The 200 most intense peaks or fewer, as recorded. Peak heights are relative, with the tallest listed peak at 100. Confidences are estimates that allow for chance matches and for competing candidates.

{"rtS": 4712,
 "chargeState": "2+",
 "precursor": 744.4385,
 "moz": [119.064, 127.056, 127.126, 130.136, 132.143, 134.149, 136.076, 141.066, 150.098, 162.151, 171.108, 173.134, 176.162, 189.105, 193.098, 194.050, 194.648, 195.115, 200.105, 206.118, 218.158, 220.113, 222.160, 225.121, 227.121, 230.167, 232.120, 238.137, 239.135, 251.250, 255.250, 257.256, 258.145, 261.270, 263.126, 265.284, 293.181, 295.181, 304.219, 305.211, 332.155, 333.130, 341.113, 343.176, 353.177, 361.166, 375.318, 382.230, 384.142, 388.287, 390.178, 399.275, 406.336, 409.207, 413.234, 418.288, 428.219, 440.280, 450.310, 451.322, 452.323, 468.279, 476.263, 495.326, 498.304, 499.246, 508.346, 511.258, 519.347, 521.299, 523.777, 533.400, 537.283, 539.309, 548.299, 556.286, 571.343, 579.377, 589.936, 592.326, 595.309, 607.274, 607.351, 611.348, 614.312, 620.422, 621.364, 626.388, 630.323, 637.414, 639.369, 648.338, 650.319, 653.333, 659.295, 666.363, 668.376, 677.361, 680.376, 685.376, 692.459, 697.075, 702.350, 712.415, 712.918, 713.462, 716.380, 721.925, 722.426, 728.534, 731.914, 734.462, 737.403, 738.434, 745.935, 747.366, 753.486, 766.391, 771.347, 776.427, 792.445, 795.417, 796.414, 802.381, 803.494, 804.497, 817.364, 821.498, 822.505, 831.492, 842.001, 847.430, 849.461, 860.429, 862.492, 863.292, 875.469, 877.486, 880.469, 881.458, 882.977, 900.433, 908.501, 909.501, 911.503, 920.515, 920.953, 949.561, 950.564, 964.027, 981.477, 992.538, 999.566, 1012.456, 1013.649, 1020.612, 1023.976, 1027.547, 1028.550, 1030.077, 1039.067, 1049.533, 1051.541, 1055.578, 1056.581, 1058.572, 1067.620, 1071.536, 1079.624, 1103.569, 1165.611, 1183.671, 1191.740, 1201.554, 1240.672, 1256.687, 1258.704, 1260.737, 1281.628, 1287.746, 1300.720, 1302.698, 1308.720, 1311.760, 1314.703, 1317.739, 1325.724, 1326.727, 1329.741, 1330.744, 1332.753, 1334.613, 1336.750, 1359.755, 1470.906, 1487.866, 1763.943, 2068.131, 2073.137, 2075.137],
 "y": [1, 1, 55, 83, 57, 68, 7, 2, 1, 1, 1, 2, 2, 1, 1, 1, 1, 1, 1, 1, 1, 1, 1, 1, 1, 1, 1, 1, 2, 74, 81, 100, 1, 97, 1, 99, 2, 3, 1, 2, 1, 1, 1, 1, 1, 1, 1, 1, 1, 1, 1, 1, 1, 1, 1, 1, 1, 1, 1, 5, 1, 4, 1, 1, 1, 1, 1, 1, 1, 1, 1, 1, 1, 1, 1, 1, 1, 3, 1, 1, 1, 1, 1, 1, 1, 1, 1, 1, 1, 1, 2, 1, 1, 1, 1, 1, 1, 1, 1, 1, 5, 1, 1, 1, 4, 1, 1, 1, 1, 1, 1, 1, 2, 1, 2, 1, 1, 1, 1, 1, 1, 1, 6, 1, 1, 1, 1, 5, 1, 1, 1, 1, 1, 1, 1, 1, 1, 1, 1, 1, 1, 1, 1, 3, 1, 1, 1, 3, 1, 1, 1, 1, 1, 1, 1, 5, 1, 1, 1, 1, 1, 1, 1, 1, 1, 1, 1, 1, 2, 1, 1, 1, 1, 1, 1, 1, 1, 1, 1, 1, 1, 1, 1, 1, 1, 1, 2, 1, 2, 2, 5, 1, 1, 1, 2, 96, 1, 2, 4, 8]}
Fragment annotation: 1487.866 p; 130.136 reporter ion; 134.149 reporter ion; 132.143 reporter ion; 127.126 reporter ion; 136.076 immonium Y; 796.414 b4; 692.459 y3; 821.498 y4; 1020.612 y6; 451.322 y1; 468.279 b1; 579.377 y2; 909.501 b5; 949.561 y5; 305.211 intact tag; 639.369 a3; 950.564 y5 M+1; 539.309 b2; 452.323 y1 M+1; 822.505 y4 M+1; 521.299 b2-H2O; 803.494 y4-H2O; 440.280 a1; 804.497 y4-H2O M+1
Rank 1: (+304.21)-YAQELQK(+304.21) [0.85]; alternatively none of these [0.15]
Elemental formula: C55[13C]14H112N12[15N]4O19
Bonds covered: 6 of 6
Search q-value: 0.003

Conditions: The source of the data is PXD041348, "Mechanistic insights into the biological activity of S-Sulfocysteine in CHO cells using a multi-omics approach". The biological material was derived from Cricetulus griseus. Recorded for this sample: run type: fraction series; strain: CHO-K1 GS; material: cells; extract: tryptic peptides, high pH reversed-phase fraction; fraction: fraction 2. Enzymatic digestion was performed using trypsin. The peptides were measured on timsTOF Pro.